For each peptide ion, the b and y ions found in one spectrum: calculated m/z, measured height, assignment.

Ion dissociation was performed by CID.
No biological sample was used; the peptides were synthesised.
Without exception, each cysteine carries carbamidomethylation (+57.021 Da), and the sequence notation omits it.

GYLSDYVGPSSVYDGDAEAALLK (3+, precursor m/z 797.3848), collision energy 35
222.66: 6 (y4^2)
258.18: 12 (y5^2)
260.20: 34 (y2)
334.18: 156 (b3)
358.22: 8 (y7^2)
373.28: 62 (y3)
421.21: 74 (b4)
444.25: 120 (y9^2)
444.32: 120 (y4)
501.76: 101 (y10^2)
515.36: 204 (y5)
536.24: 112 (b5)
583.29: 337 (y11^2)
632.82: 74 (y12^2)
644.40: 277 (y6)
676.34: 126 (y13^2)
699.30: 228 (b6)
715.43: 316 (y7)
719.86: 27 (y14^2)
768.38: 733 (y15^2)
830.46: 150 (y8)
846.43: 338 (y17^2)
855.39: 298 (b8)
887.48: 436 (y9)
927.96: 187 (y18^2)
952.44: 45 (b9)
1002.51: 999 (y10)
1039.47: 72 (b10)
1126.51: 31 (b11)
1165.57: 619 (y11)
1167.06: 367 (y22^2)
1225.57: 135 (b12)
1264.64: 34 (y12)
1351.67: 25 (y13)
1388.64: 16 (b13)
1535.76: 3 (y15)
1560.69: 3 (b15)
1675.71: 4 (b16)

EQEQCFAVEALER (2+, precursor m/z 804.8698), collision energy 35
258.11: 47 (b2)
304.16: 112 (y2)
387.15: 17 (b3)
394.22: 1 (y7^2)
417.25: 166 (y3)
467.75: 1 (y8^2)
488.28: 389 (y4)
515.21: 20 (b4)
617.33: 999 (y5)
675.24: 32 (b5)
676.32: 69 (y11^2)
716.39: 514 (y6)
740.35: 10 (y12^2)
787.43: 684 (y7)
822.31: 32 (b6)
893.35: 54 (b7)
934.50: 414 (y8)
992.41: 125 (b8)
1094.53: 403 (y9)
1121.46: 62 (b9)
1192.49: 43 (b10)
1222.59: 114 (y10)
1305.58: 38 (b11)
1351.63: 121 (y11)
1434.62: 27 (b12)
1479.69: 1 (y12)

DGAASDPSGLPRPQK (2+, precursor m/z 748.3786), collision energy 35
244.09: 77 (b3)
275.17: 2 (y2)
315.13: 65 (b4)
372.22: 34 (y3)
398.25: 5 (y7^2)
402.16: 37 (b5)
490.29: 174 (y9^2)
517.19: 186 (b6)
528.33: 11 (y4)
547.80: 16 (y10^2)
591.32: 56 (y11^2)
611.30: 2 (b13^2)
614.24: 5 (b7)
625.38: 267 (y5)
662.35: 38 (y13^2)
675.33: 5 (b14^2)
690.87: 400 (y14^2)
701.27: 20 (b8)
738.46: 31 (y6)
758.30: 4 (b9)
795.48: 48 (y7)
871.38: 85 (b10)
882.52: 29 (y8)
968.43: 5 (b11)
979.57: 999 (y9)
1094.60: 69 (y10)
1124.53: 52 (b12)
1181.63: 58 (y11)
1221.59: 1 (b13)
1252.66: 8 (y12)
1323.70: 1 (y13)
1349.64: 10 (b14)

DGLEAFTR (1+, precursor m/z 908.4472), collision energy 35
276.17: 1 (y2)
286.14: 3 (b3)
415.18: 6 (b4)
423.24: 5 (y3)
486.22: 12 (b5)
494.27: 145 (y4)
623.31: 6 (y5)
633.29: 7 (b6)
734.34: 6 (b7)
736.40: 7 (y6)
793.42: 999 (y7)

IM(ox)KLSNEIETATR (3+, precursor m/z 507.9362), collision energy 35
175.12: 20 (y1)
195.11: 3 (b3^2)
224.63: 25 (y4^2)
251.66: 2 (b4^2)
261.13: 29 (b2)
276.17: 68 (y2)
289.15: 14 (y5^2)
345.69: 58 (y6^2)
347.20: 166 (y3)
352.19: 8 (b6^2)
389.22: 24 (b3)
410.21: 7 (y7^2)
416.72: 238 (b7^2)
448.25: 450 (y4)
467.24: 43 (y8^2)
473.26: 559 (b8^2)
502.31: 536 (b4)
537.78: 109 (b9^2)
567.29: 23 (y10^2)
577.29: 999 (y5)
588.30: 35 (b10^2)
589.34: 34 (b5)
623.82: 12 (b11^2)
631.34: 206 (y11^2)
674.34: 5 (b12^2)
690.38: 193 (y6)
703.38: 25 (b6)
704.86: 200 (y12^2)
819.42: 16 (y7)
832.42: 194 (b7)
933.46: 5 (y8)
945.51: 52 (b8)
1020.50: 2 (y9)
1074.55: 5 (b9)

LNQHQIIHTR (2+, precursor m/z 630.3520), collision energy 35
228.13: 32 (b2)
276.17: 145 (y2)
311.16: 4 (b5^2)
320.20: 7 (y5^2)
356.19: 44 (b3)
384.23: 5 (y6^2)
413.23: 492 (y3)
424.24: 5 (b7^2)
452.76: 175 (y7^2)
492.77: 171 (b8^2)
493.25: 171 (b4)
516.79: 127 (y8^2)
526.31: 490 (y4)
543.30: 20 (b9^2)
573.81: 317 (y9^2)
621.31: 999 (b5)
639.39: 362 (y5)
734.39: 325 (b6)
767.45: 544 (y6)
847.48: 336 (b7)
904.51: 462 (y7)
984.54: 226 (b8)
1032.57: 79 (y8)
1085.59: 60 (b9)
1146.61: 12 (y9)